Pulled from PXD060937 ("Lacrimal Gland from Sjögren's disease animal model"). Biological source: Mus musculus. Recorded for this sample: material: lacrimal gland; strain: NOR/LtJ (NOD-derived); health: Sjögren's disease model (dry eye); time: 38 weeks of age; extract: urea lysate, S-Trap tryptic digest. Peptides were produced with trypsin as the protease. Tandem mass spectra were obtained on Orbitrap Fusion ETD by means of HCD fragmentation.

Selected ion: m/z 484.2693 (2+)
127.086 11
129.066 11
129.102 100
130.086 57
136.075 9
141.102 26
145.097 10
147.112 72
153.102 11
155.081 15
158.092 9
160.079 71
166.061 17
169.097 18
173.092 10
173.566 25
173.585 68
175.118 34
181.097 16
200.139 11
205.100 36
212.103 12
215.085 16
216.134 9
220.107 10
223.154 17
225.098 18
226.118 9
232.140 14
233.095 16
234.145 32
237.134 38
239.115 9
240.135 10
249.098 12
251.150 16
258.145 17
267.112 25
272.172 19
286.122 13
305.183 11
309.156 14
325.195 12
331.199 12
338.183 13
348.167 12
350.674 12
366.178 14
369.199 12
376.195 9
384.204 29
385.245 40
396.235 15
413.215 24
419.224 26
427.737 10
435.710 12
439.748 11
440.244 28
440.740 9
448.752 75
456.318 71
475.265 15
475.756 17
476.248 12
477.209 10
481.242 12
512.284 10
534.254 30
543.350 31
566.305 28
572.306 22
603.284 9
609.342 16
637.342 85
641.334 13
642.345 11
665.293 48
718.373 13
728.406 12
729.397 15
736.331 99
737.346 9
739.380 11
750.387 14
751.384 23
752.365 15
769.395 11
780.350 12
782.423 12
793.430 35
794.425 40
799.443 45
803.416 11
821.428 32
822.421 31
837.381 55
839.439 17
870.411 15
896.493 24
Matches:
#1 APARPSGPSK (prob. 99%)
Modified residues: none; Formula: C41H70N14O13; Precursor error: -0.7 ppm; Intensity explained: 34%; From protein: Coatomer subunit delta (Arcn1, Q5XJY5); Specificity: one end was not made by the enzyme; Residues the ladder does not order: P5-G7
Annotated peaks: 129.102 y1-H2O; 130.086 y1-NH3; 141.102 a2; 147.112 y1; 169.097 b2; 216.134 y2-H2O; 234.145 y2; 240.135 b3; 331.199 y3; 396.235 b4; 439.748 y9-H2O²⁺; 440.244 y9-NH3²⁺; 448.752 y9²⁺; 475.265 p-H2O²⁺; 475.756 p-NH3²⁺; 566.305 internal PARPSG; 572.306 y6; 637.342 b7; 728.406 y7; 782.423 y8-NH3; 793.430 a9; 799.443 y8; 803.416 b9-H2O; 821.428 b9; 896.493 y9